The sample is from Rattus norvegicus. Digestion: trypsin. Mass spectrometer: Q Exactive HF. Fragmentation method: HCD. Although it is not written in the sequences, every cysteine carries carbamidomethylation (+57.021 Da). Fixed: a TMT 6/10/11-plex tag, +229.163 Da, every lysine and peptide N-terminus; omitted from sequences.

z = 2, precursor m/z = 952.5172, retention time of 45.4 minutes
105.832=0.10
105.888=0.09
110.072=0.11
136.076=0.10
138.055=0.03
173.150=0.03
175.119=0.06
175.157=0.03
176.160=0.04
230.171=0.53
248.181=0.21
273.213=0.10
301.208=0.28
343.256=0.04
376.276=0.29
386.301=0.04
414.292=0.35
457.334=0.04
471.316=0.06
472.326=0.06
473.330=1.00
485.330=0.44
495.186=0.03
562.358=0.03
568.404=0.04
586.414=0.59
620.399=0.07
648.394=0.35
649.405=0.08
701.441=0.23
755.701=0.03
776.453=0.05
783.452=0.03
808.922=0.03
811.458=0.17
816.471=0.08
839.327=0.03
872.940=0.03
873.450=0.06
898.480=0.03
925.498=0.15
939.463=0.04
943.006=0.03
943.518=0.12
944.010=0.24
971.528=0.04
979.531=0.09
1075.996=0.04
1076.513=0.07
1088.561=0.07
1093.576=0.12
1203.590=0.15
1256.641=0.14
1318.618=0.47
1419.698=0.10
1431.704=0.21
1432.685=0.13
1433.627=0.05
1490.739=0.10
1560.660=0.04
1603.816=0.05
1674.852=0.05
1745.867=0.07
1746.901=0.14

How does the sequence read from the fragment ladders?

The precursor, m/z 952.5172 with charge state 2+, has neutral mass 1903.020 Da.

y series | from C-terminus | start H2O + H+ (19.018):
y1 376.276: +357.258 = K(+229.16)
y2 473.330: +97.054 = P
y3 586.414: +113.084 = L/I
y4 701.441: +115.027 = D
y5 816.471: +115.030 = D
y6 979.531: +163.060 = Y
y7 1093.576: +114.045 = N
y8 1256.641: +163.065 = Y
y9 1419.698: +163.057 = Y
y10 1490.739: +71.041 = A
y11 1603.816: +113.077 = L/I
Subtract the last y ion from the whole peptide (MH+): 300.21 = A with the terminal +229.16

b-ion series, N-terminus onward, starting at 1.007 (a proton):
b1 301.208: +300.201 = A with the terminal +229.16
b2 414.292: +113.084 = L/I
b3 485.330: +71.038 = A
b4 648.394: +163.064 = Y
b5 811.458: +163.064 = Y
b6 925.498: +114.040 = N
b7 1088.561: +163.063 = Y
b8 1203.590: +115.029 = D
b9 1318.618: +115.028 = D
b10 1431.704: +113.086 = L/I
The last b ion falls 454.31 short of MH+ minus water, which corresponds to a gap that fits K(+229.16) + P (order open)

Peptide: ALAYYNYDDLPK | calculated mass: 1903.013 Da. These steps cannot tell L from I.

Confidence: 99%
Assigned peaks: 136.076 [imm Y]; 230.171 [intact tag]; 273.213 [a1]; 301.208 [b1]; 376.276 [y1]; 386.301 [a2]; 414.292 [b2]; 457.334 [a3]; 473.330 [y2]; 485.330 [b3]; 568.404 [y3-H2O]; 586.414 [y3]; 620.399 [a4]; 648.394 [b4]; 701.441 [y4]; 811.458 [b5]; 816.471 [y5]; 925.498 [b6]; 943.518 [prec-H2O²⁺]; 944.010 [prec-NH3²⁺]; 979.531 [y6]; 1088.561 [b7]; 1093.576 [y7]; 1203.590 [b8]; 1256.641 [y8]; 1318.618 [b9]; 1419.698 [y9]; 1431.704 [b10]; 1490.739 [y10]; 1603.816 [y11]